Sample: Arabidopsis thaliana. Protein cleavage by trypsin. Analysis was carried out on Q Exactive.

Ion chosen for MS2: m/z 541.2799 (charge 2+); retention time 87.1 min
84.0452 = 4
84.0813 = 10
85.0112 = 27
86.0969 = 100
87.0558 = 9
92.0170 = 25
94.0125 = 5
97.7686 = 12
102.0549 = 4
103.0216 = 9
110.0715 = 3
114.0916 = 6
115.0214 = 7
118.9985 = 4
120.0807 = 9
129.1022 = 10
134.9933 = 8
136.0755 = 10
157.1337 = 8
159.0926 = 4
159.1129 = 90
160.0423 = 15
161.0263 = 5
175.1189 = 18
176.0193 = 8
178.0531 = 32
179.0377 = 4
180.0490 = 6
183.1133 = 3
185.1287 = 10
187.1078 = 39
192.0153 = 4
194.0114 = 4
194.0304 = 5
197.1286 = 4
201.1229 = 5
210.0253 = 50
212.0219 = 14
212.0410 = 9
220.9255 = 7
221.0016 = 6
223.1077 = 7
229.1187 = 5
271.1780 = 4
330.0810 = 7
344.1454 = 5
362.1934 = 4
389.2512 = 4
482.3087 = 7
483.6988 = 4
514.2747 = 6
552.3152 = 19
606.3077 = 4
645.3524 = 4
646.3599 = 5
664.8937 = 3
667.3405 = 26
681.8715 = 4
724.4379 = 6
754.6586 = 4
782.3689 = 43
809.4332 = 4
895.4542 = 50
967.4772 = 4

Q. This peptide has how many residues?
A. Number of residues: 9.

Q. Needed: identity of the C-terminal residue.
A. Arginine, symbol R.

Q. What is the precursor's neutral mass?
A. From (m/z − 1.00728) × 2 we get 1080.545 Da.

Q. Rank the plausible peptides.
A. SVIDDYTIR
How sure: near certain

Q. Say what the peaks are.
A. 86.0969: imm L/I, 159.1129: a(2), 895.4542: y(7), 782.3689: y(6), 187.1078: b(2), 667.3405: y(5), 552.3152: y(4), 175.1189: y(1), 136.0755: imm Y, 229.1187: int. ID, 344.1454: int. IDD, 201.1229: int. ID-CO, 389.2512: y(3), 271.1780: y(2)-NH3

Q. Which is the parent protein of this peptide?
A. NAD(P)H-quinone oxidoreductase subunit I, chloroplastic (ndhI, P56755), residues 148 to 156.